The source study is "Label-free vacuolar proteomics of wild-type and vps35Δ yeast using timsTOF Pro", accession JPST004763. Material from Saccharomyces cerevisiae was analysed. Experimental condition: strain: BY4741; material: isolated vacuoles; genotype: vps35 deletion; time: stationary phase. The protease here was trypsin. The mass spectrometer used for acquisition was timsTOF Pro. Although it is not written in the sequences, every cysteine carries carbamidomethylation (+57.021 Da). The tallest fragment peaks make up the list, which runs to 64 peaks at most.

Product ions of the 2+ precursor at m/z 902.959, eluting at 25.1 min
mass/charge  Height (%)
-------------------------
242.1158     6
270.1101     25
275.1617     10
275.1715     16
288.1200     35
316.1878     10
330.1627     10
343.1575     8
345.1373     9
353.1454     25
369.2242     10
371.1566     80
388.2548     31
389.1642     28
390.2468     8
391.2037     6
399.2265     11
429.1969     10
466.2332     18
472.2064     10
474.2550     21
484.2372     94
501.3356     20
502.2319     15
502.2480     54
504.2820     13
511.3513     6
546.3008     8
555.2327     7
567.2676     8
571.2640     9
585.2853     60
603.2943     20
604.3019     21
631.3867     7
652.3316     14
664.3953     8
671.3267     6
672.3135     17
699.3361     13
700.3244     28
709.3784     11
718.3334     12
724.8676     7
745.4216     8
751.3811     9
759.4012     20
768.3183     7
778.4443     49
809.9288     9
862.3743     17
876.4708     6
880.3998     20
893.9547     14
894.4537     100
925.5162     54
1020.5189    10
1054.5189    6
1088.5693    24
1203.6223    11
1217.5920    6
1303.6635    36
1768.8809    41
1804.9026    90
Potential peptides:
  DATTLTNYFNYLIQK	99%
Mods: none | Elemental formula: C83H125N19O26 | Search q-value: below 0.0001 | From protein: Chromatin structure-remodeling complex subunit RSC4 (RSC4, Q02206) | Location: 277-291 | Taxon: Saccharomyces cerevisiae
Interpreted peaks: 270.11 -> b_3-H2O, 275.17 -> y_2, 288.12 -> b_3, 316.19 -> int TTL, 371.16 -> b_4-H2O, 388.25 -> y_3, 389.16 -> b_4, 474.26 -> a_5, 484.24 -> b_5-H2O, 501.34 -> y_4, 502.25 -> b_5, 504.28 -> int NYLI, 585.29 -> b_6-H2O, 603.29 -> b_6, 652.33 -> y_10++, 664.40 -> y_5, 699.34 -> b_7-H2O, 700.32 -> b_7-NH3, 759.40 -> y_12++, 778.44 -> y_6, 809.93 -> y_13++, 880.40 -> b_8, 893.95 -> parent-H2O++, 894.45 -> parent-NH3++, 925.52 -> y_7, 1088.57 -> y_8, 1303.66 -> y_10, 1804.90 -> parent